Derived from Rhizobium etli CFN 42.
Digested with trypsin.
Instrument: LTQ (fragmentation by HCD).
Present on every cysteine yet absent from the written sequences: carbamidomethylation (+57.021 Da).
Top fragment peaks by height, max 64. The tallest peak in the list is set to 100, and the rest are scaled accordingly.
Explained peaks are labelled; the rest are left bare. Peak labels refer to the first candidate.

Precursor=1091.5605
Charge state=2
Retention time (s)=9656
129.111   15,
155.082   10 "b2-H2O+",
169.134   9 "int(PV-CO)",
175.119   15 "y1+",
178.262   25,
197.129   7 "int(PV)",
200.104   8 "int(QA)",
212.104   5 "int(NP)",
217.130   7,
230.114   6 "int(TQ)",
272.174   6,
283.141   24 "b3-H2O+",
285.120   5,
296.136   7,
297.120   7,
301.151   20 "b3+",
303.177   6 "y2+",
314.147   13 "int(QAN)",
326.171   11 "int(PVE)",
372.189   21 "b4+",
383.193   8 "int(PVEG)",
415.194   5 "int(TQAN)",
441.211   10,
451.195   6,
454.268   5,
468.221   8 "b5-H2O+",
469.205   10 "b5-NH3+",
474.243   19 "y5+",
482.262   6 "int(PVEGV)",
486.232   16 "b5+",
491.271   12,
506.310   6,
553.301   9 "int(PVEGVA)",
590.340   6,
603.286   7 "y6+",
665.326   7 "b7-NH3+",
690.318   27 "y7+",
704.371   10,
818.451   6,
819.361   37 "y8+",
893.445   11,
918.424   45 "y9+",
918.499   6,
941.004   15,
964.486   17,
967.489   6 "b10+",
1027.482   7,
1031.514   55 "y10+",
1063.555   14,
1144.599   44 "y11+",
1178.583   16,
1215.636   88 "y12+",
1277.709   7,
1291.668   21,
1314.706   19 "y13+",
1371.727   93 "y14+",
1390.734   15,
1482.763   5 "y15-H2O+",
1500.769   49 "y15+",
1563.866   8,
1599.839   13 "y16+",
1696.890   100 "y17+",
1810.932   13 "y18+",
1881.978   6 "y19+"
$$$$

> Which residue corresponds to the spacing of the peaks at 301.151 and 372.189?
The distance between the peaks is 71.038, which fits the residue mass of alanine (A), 71.037.

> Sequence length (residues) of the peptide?
Residue count: 22.

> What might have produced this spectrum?
ATQANPVEGVALLVESEGGGQR
Estimated probability: 0.99

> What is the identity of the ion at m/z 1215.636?
m/z 1215.636 is labelled y12+, which refers to the last 12 residues (ALLVESEGGGQR), charge 1+.

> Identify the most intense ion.
The peak at m/z 1696.890 belongs to y17+, i.e. the last 17 residues (PVEGVALLVESEGGGQR), charge 1+.

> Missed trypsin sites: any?
Missed sites: 0.

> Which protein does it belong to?
Chemotaxis protein CheA (cheA, Q2KCI1), residues 672 to 693.